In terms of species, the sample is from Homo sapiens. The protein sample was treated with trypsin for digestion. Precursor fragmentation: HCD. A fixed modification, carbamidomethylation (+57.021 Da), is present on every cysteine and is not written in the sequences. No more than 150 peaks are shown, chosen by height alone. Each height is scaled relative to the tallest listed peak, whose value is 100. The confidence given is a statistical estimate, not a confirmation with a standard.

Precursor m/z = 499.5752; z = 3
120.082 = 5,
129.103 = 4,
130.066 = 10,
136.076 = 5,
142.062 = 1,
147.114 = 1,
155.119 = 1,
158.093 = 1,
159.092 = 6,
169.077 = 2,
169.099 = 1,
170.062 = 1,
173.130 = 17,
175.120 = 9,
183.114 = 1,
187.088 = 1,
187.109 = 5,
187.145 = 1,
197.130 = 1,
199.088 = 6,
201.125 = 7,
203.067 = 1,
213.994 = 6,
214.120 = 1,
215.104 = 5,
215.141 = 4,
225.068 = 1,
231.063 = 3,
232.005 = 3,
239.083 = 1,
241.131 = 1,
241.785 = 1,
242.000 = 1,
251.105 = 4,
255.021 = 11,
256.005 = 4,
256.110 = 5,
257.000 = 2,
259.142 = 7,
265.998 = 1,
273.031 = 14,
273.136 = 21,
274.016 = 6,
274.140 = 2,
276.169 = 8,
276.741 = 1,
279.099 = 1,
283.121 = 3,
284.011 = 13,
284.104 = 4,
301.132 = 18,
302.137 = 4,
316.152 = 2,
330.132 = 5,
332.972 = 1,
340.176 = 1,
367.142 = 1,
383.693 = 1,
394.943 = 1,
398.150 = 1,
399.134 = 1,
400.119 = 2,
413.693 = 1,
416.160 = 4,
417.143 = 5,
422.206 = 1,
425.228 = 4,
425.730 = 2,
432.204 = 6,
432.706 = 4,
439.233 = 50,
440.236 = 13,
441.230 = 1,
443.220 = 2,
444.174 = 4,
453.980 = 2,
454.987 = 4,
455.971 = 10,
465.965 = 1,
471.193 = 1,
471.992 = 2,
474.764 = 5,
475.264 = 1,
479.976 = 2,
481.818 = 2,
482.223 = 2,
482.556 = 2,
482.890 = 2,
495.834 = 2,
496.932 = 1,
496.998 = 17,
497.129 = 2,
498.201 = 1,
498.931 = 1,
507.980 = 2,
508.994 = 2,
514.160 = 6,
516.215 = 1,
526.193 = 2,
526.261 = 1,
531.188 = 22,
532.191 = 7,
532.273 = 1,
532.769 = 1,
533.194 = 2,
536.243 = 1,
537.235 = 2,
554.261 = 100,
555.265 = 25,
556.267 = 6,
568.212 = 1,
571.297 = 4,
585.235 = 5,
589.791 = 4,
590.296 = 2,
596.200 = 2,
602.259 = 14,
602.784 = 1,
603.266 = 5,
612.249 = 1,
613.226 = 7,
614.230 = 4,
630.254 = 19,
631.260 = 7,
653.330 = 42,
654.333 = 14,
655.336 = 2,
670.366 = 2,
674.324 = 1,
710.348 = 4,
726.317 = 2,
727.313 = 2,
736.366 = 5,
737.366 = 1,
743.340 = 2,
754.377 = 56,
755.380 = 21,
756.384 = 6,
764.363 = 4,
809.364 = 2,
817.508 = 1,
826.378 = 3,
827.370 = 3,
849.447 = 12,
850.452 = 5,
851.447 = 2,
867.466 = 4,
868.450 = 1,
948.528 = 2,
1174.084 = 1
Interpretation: NWDDVLTVDYTR - 0.99
Calculated mass: 1495.6943 Da
Precursor mass error: +6.3 ppm
Explained intensity: 75%
Bond coverage: 10 of 11
Precursor neutral mass: 1495.704 Da
Order taken from the database: N1-W2
Explained peaks: 175.120: y1, 276.169: y2, 439.233: y3, 554.261: y4, 653.330: y5, 754.377: y6, 867.466: y7, 301.132: b2, 416.160: b3, 531.188: b4, 630.254: b5, 743.340: b6, 158.093: y1-NH3, 259.142: y2-NH3, 422.206: y3-NH3, 537.235: y4-NH3, 736.366: y6-H2O, 849.447: y7-H2O, 425.228: y7-H2O²⁺, 948.528: y8-H2O, 474.764: y8-H2O²⁺, 532.273: y9-H2O²⁺, 589.791: y10-H2O²⁺, 283.121: b2-H2O, 284.104: b2-NH3, 398.150: b3-H2O, 399.134: b3-NH3, 514.160: b4-NH3, 612.249: b5-H2O, 613.226: b5-NH3, 726.317: b6-NH3, 826.378: b7-H2O, 827.370: b7-NH3, 273.136: a2, 602.259: a5, 173.130: internal-TV-CO, 183.114: internal-TV-H2O, 187.109: internal-DV-CO, 187.145: internal-LT-CO, 197.130: internal-LT-H2O, 201.125: internal-TV, 203.067: internal-DD-CO, 215.104: internal-DV, 215.141: internal-LT, 231.063: internal-DD, 251.105: internal-DY-CO, 279.099: internal-DY, 316.152: internal-TVD, 330.132: internal-DDV, 417.143: internal-WDD, 443.220: internal-DDVL, 516.215: internal-WDDV, 136.076: imm Y, 159.092: imm W, 274.140: a2 iso1, 302.137: b2 iso1, 425.730: y7-H2O²⁺ iso1, 440.236: y3 iso1, 475.264: y8-H2O²⁺ iso1, 532.191: b4 iso1, 532.769: y9-H2O²⁺ iso1, 533.194: b4 iso2, 555.265: y4 iso1, 556.267: y4 iso2, 590.296: y10-H2O²⁺ iso1, 603.266: a5 iso1, 614.230: b5-NH3 iso1, 631.260: b5 iso1, 654.333: y5 iso1, 655.336: y5 iso2, 737.366: y6-H2O iso1, 755.380: y6 iso1, 756.384: y6 iso2, 850.452: y7-H2O iso1